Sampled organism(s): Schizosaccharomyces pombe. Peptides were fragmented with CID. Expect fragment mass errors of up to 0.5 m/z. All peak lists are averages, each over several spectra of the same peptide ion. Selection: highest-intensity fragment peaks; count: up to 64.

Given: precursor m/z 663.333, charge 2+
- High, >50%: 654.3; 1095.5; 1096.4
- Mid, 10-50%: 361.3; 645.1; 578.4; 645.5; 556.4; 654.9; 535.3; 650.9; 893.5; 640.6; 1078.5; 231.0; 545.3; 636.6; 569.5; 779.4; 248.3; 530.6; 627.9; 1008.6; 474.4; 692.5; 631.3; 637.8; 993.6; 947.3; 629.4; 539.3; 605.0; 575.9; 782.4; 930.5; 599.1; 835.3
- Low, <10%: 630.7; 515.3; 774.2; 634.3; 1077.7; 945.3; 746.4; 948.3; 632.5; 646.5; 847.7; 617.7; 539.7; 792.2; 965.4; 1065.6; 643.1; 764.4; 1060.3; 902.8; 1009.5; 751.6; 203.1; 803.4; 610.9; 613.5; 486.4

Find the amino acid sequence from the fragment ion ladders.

Precursor at m/z 663.333 and 2+, hence neutral mass 1324.651 Da.

The y-ion series, read from the C-terminus, with a start of 19.018 (water plus a proton):
y2 248.3: +229.3 = possibly D + N, or K/Q + T
y3 361.3: +113.0 = L/I
y4 474.4: +113.1 = L/I
y5 545.3: +70.9 = A
y6 692.5: +147.2 = F
y7 779.4: +86.9 = S
y8 893.5: +114.1 = N
y9 1008.6: +115.1 = D
y10 1095.5: +86.9 = S
From: last y ion; to: whole peptide (MH+); difference: 230.2 = possibly D + D, or E + T, or M + V

b series, read from the N-terminus, beginning at a proton (1.007):
b2 231.0: +230.0 = possibly D + D, or E + T, or M + V
b? 634.3: +403.3 = unidentified residues
b? 965.4: +331.1 = unidentified residues
b? 1078.5: +113.1 = L/I
Going from the last b ion to the whole peptide (MH+ minus water): 229.1 = possibly D + N, or K/Q + T

Partial sequence: (230.0 Da)SDNSFALL(229.3 Da). L stands for leucine or isoleucine, which have the same mass.

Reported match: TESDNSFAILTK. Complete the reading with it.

The gap of 230.0 is TE, calculated 230.090.
The gap of 229.3 is TK, calculated 229.143.
The whole peptide comes to 1324.651 Da, against 1324.651 measured.

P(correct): 0.99
Interpreted peaks: 203.1 = a2; 231.0 = b2; 248.3 = y2; 361.3 = y3; 474.4 = y4; 545.3 = y5; 634.3 = b6; 654.3 = parent-H2O++; 692.5 = y6; 764.4 = b7-NH3; 779.4 = y7; 835.3 = b8-NH3; 893.5 = y8; 947.3 = b9-H2O; 948.3 = b9-H2O M+1; 965.4 = b9; 1008.6 = y9; 1009.5 = y9 M+1; 1060.3 = b10-H2O; 1078.5 = b10; 1095.5 = y10; 1096.4 = y10 M+1